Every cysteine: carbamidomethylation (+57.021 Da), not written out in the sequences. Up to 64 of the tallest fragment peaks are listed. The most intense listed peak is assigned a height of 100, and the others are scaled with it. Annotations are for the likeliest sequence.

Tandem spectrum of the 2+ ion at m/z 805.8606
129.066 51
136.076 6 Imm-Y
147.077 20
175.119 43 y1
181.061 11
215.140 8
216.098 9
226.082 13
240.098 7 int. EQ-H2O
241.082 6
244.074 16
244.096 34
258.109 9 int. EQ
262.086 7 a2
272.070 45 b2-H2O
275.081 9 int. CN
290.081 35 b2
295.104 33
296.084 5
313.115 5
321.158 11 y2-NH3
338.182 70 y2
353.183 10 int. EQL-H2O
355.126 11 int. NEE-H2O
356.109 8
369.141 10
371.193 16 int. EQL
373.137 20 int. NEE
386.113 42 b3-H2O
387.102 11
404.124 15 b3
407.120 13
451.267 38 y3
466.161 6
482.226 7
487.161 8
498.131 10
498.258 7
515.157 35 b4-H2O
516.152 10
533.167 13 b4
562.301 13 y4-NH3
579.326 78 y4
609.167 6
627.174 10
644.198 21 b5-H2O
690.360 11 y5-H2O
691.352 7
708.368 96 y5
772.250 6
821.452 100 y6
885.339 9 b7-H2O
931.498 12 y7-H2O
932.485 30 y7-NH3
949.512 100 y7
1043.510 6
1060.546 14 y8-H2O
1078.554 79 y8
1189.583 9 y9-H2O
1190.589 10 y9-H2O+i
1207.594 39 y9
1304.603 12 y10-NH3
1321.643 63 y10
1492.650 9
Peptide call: ECNEEQLEQIYR
ID confidence: 99%
Alternative assignments: none in contention
Mods: only the fixed ones | Elemental formula: C66H103N19O26S | Monoisotopic mass: 1609.7042 Da | Cleavages seen: 10 of 11

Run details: Enzymatic digestion was performed using trypsin. Ion dissociation was performed by HCD.